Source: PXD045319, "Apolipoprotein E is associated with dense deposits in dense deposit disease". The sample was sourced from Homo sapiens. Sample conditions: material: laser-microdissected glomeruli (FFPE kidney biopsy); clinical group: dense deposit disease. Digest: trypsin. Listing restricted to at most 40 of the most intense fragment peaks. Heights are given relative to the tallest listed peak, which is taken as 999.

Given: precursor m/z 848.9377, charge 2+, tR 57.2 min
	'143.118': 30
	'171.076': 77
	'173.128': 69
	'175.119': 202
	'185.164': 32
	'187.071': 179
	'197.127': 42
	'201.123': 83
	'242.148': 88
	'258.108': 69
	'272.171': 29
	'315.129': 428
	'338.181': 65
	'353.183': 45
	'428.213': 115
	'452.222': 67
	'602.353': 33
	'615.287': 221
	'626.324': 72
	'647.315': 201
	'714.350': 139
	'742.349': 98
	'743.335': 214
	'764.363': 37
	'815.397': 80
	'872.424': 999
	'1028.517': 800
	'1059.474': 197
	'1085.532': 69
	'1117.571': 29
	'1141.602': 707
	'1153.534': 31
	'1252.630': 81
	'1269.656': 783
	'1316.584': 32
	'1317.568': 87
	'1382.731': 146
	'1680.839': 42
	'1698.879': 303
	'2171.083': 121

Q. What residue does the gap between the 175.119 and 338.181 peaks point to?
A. The match is tyrosine (Y): gap 163.062, residue mass 163.063.

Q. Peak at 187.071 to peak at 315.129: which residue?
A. With a residue mass of 128.059, glutamine (Q) matches the gap of 128.058.

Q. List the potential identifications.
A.
  GEQIQLK[+27.9949]GTVYNYR, 90%

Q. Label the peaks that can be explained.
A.
mz,ion
173.128,internal TV-CO
175.119,y1
187.071,b2
201.123,internal TV
242.148,internal QI
258.108,internal EQ
315.129,b3
338.181,y2
428.213,b4
452.222,y3
615.287,y4
626.324,y10-H2O++
714.350,y5
815.397,y6
872.424,y7
1028.517,y8
1141.602,y9
1252.630,y10-NH3
1269.656,y10
1382.731,y11

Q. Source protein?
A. Complement C5 (C5, P01031), residues 836 to 849.

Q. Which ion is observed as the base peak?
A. The ion y7 gives the peak at m/z 872.424; it corresponds to the last 7 residues (GTVYNYR), charge 1+.

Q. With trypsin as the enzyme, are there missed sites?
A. It has none.